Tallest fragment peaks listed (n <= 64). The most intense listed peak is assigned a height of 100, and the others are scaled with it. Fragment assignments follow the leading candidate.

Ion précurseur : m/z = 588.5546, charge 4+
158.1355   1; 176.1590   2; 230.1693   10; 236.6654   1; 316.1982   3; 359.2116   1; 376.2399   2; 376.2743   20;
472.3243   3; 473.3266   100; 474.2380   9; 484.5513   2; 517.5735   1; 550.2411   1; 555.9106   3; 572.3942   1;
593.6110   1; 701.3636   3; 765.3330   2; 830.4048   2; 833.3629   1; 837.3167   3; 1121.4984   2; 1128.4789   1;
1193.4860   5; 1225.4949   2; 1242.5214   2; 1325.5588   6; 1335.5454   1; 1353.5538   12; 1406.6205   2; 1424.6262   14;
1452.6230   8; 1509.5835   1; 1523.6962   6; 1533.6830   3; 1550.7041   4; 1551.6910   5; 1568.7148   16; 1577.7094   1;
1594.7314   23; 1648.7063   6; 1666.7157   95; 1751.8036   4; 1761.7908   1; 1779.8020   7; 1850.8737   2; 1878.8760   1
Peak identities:
mz,ion
473.33,y2
1666.72,b12
376.27,y1
1424.63,a10
1353.55,b9
230.17,intact tag
474.24,b2
1452.62,b10
1779.80,b13
1325.56,a9
1648.71,b12-H2O
1523.70,a11
1551.69,b11
1751.80,a13
1533.68,b11-H2O
701.36,b4
1225.49,b8
1850.87,a14
359.21,b1
1761.79,b13-H2O
572.39,y3
1335.55,b9-H2O
1878.88,b14
Possible identities:
* [+229.1629]-EDINEGWNQVVDLVPK[+229.1629] + a calcium ion in place of two protons (+37.947 Da) (site open), probability 0.90
From protein: Alpha-actinin (alpha-actinin, I2G9C5)
Species: Nematostella vectensis
Neutral mass: 2350.189 Da

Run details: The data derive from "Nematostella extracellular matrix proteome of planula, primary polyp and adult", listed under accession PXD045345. Derived from Nematostella vectensis. Recorded for this sample: material: decellularized mesoglea (extracellular matrix). For digestion, trypsin was used. Source instrument: Q Exactive.